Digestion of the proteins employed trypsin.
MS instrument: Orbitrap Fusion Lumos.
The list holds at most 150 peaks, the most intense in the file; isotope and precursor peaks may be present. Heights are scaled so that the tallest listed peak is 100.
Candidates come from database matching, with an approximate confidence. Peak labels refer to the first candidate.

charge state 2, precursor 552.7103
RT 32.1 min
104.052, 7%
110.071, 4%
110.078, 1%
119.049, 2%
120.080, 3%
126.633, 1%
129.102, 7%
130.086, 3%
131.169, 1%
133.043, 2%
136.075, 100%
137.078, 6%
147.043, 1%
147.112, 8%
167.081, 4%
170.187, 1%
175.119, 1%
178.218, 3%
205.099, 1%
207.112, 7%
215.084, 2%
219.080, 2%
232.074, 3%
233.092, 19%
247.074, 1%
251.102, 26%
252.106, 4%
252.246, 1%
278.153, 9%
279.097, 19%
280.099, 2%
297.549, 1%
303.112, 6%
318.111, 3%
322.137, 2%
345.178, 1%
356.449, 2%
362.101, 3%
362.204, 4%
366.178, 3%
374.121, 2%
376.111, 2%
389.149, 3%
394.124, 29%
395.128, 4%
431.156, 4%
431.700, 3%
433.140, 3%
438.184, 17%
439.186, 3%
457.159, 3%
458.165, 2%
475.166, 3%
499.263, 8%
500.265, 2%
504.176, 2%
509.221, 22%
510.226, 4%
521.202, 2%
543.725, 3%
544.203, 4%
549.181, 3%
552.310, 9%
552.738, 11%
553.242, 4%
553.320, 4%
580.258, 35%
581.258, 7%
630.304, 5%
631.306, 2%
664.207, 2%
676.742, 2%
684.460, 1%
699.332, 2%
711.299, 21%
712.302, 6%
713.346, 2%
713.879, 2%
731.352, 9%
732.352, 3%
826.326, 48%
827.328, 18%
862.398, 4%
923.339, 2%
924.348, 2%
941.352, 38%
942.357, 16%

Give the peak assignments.
y1 = 147.112 | y2 = 278.153 | y3 = 438.184 | y4 = 509.221 | y5 = 580.258 | y6 = 711.299 | y7 = 826.326 | y8 = 941.352 | b2 = 279.097 | b3 = 394.124 | y1-H2O = 129.102 | y1-NH3 = 130.086 | y8-H2O = 923.339 | b3-H2O = 376.111 | a2 = 251.102 | precursor-NH3++ = 544.203 | int. DM-CO = 219.080 | int. AC[+57.0215] = 232.074 | int. DM = 247.074 | int. AAC[+57.0215] = 303.112 | int. DMA = 318.111 | int. DDM = 362.101 | int. DMAA = 389.149 | int. DDMA = 433.140 | imm(M) = 104.052 | imm(C(cam)) = 133.043 | imm(Y) = 136.075 | imm(Y) 13C = 137.078 | a2 13C = 252.106 | b2 13C = 280.099 | b3 13C = 395.128 | y3 13C = 439.186 | y4 13C = 510.226 | y5 13C = 581.258 | y6 13C = 712.302 | y7 13C = 827.328 | y8-H2O 13C = 924.348 | y8 13C = 942.357

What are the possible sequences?
YDDMAAC[+57.0215]MK [0.99]

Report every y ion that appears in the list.
y1, y2, y3, y4, y5, y6, y7 and y8.

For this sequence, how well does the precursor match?
The m/z should be 552.7116 in theory, so the error is -2.3 ppm.

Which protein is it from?
14-3-3 protein zeta/delta (YWHAZ, P63104), residues 19 to 27.

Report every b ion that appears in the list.
b2 and b3.